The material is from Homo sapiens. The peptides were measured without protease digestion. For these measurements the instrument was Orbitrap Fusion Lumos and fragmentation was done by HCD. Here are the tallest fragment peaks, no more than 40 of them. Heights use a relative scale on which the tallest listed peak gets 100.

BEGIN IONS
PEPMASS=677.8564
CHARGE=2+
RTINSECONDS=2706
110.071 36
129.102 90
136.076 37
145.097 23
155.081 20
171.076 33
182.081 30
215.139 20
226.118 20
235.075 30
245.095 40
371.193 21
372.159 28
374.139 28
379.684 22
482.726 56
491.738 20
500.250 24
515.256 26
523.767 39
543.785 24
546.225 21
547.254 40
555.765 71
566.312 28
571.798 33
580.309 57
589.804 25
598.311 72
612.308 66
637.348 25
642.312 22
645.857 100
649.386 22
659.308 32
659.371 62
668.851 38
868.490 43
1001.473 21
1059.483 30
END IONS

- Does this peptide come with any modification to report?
  Yes, the peptide has oxidation on M1.

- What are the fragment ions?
  y7 868.490
b2 +M[+15.9949]P 245.095
b3 +E 374.139
b8(2+) 491.738
b9(2+) +Q 555.765
b10(2+) +I 612.308
b8-H2O(2+) 482.726
b9-NH3(2+) 547.254
precursor-CH4SO(2+) 645.857
precursor-H2O(2+) 668.851
int EQI 371.193
imm. H 110.071

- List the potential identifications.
  1. M[+15.9949]PELHTKEQIL | 0.99